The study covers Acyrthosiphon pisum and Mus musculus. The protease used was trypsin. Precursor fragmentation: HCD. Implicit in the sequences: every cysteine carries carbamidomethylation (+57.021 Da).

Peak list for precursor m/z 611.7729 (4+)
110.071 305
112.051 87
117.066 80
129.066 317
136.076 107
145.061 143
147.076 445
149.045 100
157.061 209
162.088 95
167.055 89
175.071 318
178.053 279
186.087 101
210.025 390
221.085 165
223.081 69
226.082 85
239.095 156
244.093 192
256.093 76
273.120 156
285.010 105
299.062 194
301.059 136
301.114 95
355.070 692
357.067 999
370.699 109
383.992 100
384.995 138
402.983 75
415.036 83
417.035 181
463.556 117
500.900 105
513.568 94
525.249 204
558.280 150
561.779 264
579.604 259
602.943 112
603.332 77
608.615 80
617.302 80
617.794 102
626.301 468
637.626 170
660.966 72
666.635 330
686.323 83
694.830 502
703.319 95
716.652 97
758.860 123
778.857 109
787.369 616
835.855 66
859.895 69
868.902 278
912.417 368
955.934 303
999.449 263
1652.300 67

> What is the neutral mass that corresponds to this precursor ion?
The value is 2443.062 Da, the product of (m/z − 1.00728) and 4.

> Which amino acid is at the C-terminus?
R, that is, arginine.

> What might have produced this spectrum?
SSSGQSSSYGQHESASHHASGRGR [firm]

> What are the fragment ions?
110.071 (imm H), 117.066 (SG-CO internal), 136.076 (imm Y), 145.061 (SG internal), 147.076 (a2), 157.061 (b2-H2O), 175.071 (b2), 186.087 (GQ internal), 244.093 (b3-H2O), 273.120 (SGQ internal), 301.114 (b4-H2O), 370.699 (y7^2+), 463.556 (y13^3+), 525.249 (y15^3+), 561.779 (y11^2+), 579.604 (y16^3+), 603.332 (y6), 608.615 (y17^3+), 617.302 (y12-H2O^2+), 626.301 (y12^2+), 637.626 (y18^3+), 666.635 (y19^3+), 686.323 (y13-NH3^2+), 694.830 (y13^2+), 758.860 (y14^2+), 778.857 (y15-NH3^2+), 787.369 (y15^2+), 859.895 (y16-H2O^2+), 868.902 (y16^2+), 912.417 (y17^2+), 955.934 (y18^2+), 999.449 (y19^2+)

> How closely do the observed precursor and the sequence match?
By calculation the m/z is 611.7725, which means an error of +0.6 ppm.

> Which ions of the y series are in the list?
y6, y7, y11, y12, y13, y14, y15, y16, y17, y18 and y19.

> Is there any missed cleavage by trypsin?
1 in total, after R22.

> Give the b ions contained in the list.
b2.